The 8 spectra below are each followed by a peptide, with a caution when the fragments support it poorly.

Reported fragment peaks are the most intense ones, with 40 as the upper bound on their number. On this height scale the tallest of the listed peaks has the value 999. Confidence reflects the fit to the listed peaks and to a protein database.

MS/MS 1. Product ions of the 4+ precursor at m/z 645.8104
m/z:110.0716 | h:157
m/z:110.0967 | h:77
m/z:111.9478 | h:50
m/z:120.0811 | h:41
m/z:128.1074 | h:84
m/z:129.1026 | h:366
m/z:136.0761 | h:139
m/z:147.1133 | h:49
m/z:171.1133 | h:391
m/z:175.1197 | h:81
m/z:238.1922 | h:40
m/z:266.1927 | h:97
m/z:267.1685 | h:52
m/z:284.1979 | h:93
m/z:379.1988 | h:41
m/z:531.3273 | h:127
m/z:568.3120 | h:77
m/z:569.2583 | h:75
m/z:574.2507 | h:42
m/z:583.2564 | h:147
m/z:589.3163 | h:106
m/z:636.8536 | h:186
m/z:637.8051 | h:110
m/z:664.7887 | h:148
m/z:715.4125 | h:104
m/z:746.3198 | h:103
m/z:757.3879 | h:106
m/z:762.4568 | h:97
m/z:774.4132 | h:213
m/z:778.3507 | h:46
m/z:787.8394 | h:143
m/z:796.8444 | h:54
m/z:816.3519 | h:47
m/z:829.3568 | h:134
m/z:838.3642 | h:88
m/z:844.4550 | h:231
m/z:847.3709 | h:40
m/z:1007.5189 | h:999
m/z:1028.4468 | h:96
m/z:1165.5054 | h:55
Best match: [Gln->pyro-Glu]-QGPGPSRDYSHYYTTIQDLRDK
ID confidence: fairly confident, 90%
Mods: cyclisation to pyroglutamate on the N-terminus
Source protein: Keratin, type I cytoskeletal 19 (KRT19, P08727)
Protein's organism: Homo sapiens
Residues whose order the peaks leave open: Q1-D8, Y9-S10, Q17-D18, L19-D21
Interpreted peaks: {"110.0716": "immonium H", "129.1026": "y1-H2O", "136.0761": "immonium Y", "147.1133": "y1", "379.1988": "y6-NH3++", "531.3273": "y4", "574.2507": "b11-H2O++", "583.2564": "b11++", "664.7887": "b12++", "746.3198": "b13++", "757.3879": "y6-NH3", "774.4132": "y6", "778.3507": "b8", "787.8394": "b14-H2O++", "796.8444": "b14++", "838.3642": "b15-H2O++", "847.3709": "b15++", "1028.4468": "b10", "1165.5054": "b11"}

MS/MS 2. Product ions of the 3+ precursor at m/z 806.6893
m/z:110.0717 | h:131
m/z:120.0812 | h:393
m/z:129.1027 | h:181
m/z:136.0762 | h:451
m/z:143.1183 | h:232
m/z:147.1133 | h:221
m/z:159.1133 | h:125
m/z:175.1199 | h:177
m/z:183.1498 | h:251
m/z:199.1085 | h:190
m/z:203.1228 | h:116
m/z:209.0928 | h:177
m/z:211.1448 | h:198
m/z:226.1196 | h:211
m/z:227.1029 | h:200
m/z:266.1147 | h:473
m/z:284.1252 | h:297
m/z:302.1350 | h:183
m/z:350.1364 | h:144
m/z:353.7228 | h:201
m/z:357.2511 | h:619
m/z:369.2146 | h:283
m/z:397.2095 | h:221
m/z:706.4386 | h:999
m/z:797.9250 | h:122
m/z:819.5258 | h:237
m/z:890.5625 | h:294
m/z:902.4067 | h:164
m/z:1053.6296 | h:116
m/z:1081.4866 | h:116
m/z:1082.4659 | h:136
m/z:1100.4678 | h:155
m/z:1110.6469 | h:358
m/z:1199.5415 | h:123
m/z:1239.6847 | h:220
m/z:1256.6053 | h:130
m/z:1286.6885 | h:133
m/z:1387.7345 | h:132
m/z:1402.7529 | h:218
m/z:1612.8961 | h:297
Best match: VSDFFDQSSFLHNEM[Oxidation]EWQR
ID confidence: tentative, 60%
Interpreted peaks: {"110.0717": "immonium H", "120.0812": "immonium F", "159.1133": "a2", "175.1199": "y1", "284.1252": "b3-H2O", "302.1350": "b3", "1081.4866": "y8-CH4SO"}

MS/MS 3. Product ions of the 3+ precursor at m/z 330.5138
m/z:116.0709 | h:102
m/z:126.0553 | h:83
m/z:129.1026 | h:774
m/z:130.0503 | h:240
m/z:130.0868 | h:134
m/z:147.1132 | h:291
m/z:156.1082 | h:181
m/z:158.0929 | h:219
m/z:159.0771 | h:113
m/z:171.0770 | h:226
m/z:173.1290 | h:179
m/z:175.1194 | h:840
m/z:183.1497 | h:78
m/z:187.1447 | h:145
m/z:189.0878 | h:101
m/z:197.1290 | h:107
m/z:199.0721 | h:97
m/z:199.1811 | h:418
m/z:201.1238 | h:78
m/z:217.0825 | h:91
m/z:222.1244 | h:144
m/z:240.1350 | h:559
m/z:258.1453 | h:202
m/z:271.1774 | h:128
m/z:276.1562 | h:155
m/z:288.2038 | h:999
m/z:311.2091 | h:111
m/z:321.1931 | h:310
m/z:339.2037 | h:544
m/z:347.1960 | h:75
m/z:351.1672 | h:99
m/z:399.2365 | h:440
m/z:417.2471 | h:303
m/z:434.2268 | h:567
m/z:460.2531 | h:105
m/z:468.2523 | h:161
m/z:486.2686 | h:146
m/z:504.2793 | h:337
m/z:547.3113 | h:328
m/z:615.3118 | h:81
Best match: EKVESELR
ID confidence: confident, 99%
Mods: none
Source protein: 14-3-3 protein theta (YWHAQ, P27348)
Protein's organism: Homo sapiens
Residues whose order the peaks leave open: E1-K2, V3-E4
Interpreted peaks: {"158.0929": "y1-NH3", "175.1194": "y1", "189.0878": "int(ES-CO)", "199.0721": "int(ES-H2O)", "217.0825": "int(ES)", "240.1350": "b2-H2O", "258.1453": "b2", "271.1774": "y2-NH3", "288.2038": "y2", "339.2037": "b3-H2O", "399.2365": "y3-H2O", "417.2471": "y3", "486.2686": "y4-H2O", "504.2793": "y4", "615.3118": "y5-H2O"}

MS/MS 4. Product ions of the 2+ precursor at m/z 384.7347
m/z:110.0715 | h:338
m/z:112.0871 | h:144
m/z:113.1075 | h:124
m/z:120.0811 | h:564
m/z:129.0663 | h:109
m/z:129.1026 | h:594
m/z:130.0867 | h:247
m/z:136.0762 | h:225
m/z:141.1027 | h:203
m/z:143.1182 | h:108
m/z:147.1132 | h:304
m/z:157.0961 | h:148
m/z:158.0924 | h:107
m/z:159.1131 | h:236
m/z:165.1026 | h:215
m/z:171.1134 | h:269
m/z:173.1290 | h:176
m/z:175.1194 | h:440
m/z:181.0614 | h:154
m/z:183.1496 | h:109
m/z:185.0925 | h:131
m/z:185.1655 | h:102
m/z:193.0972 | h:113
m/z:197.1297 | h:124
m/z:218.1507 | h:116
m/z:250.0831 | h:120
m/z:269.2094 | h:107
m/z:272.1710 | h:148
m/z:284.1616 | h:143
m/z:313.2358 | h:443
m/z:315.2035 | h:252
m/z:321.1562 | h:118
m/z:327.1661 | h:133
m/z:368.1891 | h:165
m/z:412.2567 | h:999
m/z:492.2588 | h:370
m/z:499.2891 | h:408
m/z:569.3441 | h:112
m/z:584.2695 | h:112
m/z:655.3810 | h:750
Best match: IGVSPPAK
ID confidence: confident, 99%
Mods: none
Source protein: Serine protease 23 (PRSS23, O95084)
Protein's organism: Homo sapiens
Residues whose order the peaks leave open: none
Interpreted peaks: {"129.1026": "y1-H2O", "130.0867": "y1-NH3", "143.1182": "a2", "147.1132": "y1", "171.1134": "b2", "218.1507": "y2", "284.1616": "int(VSP)", "315.2035": "y3", "412.2567": "y4", "499.2891": "y5", "655.3810": "y7"}

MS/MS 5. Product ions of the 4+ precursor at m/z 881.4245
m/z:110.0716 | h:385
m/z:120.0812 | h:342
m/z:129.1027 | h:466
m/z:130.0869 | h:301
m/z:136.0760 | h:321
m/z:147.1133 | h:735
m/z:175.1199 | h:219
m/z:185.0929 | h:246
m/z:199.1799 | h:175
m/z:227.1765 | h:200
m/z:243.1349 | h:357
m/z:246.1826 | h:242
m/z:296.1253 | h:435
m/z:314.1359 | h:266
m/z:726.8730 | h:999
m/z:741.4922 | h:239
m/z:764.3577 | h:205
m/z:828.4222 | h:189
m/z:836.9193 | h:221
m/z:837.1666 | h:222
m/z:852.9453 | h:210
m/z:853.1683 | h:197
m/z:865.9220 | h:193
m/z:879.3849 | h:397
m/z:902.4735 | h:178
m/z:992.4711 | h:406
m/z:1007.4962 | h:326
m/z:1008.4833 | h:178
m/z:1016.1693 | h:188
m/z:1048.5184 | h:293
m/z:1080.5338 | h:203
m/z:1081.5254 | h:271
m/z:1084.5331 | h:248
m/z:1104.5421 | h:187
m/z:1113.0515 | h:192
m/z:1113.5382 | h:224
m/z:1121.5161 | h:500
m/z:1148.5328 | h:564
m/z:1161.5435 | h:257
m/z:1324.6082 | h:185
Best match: DPTVHDDVLELEM[Oxidation]DELNRHEC[Carbamidomethyl]M[Oxidation]APLTALVK
ID confidence: fairly confident, 90%
Mods: oxidation on M13, carbamidomethylation on C21 and oxidation on M22
Source protein: DNA-dependent protein kinase catalytic subunit (PRKDC, P78527)
Protein's organism: Homo sapiens
Residues whose order the peaks leave open: D1-T3, V4-V8, L11-L16, N17-A23, P24-L28
Interpreted peaks: {"110.0716": "immonium H", "129.1027": "y1-H2O", "130.0869": "y1-NH3", "147.1133": "y1", "185.0929": "a2", "246.1826": "y2", "296.1253": "b3-H2O", "314.1359": "b3", "741.4922": "y7", "828.4222": "y14++", "879.3849": "b8", "992.4711": "b9", "1121.5161": "b10"}

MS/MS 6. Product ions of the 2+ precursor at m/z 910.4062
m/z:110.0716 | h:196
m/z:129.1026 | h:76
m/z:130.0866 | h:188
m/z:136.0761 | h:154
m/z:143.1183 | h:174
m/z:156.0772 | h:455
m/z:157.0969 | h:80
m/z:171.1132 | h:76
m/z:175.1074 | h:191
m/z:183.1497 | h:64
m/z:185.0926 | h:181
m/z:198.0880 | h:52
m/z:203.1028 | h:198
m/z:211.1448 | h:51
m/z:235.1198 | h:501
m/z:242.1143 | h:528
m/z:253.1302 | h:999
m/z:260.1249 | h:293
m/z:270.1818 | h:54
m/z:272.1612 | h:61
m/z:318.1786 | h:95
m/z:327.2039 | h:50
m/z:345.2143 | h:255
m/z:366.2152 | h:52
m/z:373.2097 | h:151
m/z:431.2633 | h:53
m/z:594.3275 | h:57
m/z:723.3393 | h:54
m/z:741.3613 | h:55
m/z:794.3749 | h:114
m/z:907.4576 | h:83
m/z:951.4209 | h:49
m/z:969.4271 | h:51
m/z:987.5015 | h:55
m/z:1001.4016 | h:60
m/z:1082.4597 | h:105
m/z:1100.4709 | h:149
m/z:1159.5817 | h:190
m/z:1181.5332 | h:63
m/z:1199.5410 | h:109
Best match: ENGGTENMFVM[Oxidation]YLGNK
ID confidence: fairly confident, 90%
Mods: oxidation on M11
Source protein: Laminin subunit alpha-3 (LAMA3, Q16787)
Protein's organism: Homo sapiens
Residues whose order the peaks leave open: E1-M8, F9-V10, G14-K16
Interpreted peaks: {"129.1026": "y1-H2O", "130.0866": "y1-NH3", "136.0761": "immonium Y", "318.1786": "y3", "431.2633": "y4", "594.3275": "y5", "741.3613": "y6", "987.5015": "y8"}

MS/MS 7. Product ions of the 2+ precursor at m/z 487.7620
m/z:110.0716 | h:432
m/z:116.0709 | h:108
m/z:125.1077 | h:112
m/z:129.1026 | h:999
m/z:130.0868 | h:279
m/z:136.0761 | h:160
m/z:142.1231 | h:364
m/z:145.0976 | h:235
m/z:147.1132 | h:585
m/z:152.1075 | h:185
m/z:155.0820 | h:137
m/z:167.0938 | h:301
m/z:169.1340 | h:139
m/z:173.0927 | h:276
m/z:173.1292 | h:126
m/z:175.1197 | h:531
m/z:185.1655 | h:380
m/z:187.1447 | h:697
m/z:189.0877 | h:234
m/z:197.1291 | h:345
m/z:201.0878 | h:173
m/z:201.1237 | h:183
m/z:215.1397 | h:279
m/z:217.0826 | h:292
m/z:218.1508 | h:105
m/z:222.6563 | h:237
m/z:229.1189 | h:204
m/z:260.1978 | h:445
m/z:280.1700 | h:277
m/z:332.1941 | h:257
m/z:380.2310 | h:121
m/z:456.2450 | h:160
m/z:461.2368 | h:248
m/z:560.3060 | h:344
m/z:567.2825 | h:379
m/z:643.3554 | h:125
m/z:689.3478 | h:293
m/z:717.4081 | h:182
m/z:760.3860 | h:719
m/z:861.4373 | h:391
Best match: LTAEVENAK
ID confidence: confident, 99%
Mods: none
Residues whose order the peaks leave open: none
Interpreted peaks: {"129.1026": "y1-H2O", "130.0868": "y1-NH3", "147.1132": "y1", "187.1447": "a2", "197.1291": "b2-H2O", "201.1237": "y2-NH3", "215.1397": "b2", "218.1508": "y2", "332.1941": "y3", "461.2368": "y4", "560.3060": "y5", "689.3478": "y6", "760.3860": "y7", "861.4373": "y8"}

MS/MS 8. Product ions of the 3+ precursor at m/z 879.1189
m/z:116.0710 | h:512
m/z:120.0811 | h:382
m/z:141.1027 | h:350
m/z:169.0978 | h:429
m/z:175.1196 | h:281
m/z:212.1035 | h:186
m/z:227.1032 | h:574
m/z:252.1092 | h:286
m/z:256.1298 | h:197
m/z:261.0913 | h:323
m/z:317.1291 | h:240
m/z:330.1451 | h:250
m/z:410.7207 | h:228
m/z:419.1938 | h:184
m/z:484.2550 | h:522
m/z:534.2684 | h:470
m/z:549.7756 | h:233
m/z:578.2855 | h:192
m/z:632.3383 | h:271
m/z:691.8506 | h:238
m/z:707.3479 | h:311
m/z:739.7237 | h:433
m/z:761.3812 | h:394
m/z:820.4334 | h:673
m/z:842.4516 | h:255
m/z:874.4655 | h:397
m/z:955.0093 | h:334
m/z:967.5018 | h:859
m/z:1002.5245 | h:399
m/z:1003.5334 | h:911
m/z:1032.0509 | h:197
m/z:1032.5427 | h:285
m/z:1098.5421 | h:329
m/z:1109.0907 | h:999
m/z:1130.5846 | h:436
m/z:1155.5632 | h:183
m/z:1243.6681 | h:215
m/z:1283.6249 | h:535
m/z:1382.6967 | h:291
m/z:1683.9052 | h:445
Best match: YSPAPGGPPGAPTELLQQLEAEEKR
ID confidence: confident, 99%
Mods: none
Source protein: Envoplakin (EVPL, Q92817)
Protein's organism: Homo sapiens
Residues whose order the peaks leave open: Y1-A4, P5-G6, P9-A11, P12-L15, A21-K24
Interpreted peaks: {"175.1196": "y1", "212.1035": "int(PGG)", "256.1298": "int(SPA)", "330.1451": "b3-H2O", "419.1938": "b4", "632.3383": "y5", "761.3812": "y6", "842.4516": "y14++", "874.4655": "y7", "955.0093": "y17++", "1002.5245": "y8", "1003.5334": "y18++", "1032.0509": "y19++", "1109.0907": "y21++", "1130.5846": "y9", "1243.6681": "y10", "1683.9052": "y14"}

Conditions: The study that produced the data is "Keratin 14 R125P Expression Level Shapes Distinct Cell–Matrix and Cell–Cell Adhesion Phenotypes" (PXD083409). The sample comes from Homo sapiens. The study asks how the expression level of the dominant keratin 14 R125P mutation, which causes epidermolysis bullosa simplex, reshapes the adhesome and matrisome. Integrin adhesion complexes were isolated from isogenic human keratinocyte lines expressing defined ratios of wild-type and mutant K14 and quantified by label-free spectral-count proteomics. Sample details: material: integrin adhesion complexes from keratinocytes; time: 72 h culture; extract: DTBP-crosslinked integrin adhesion complex isolation, in-gel trypsin digestion. The proteins had been digested by trypsin. Run on Q Exactive HF.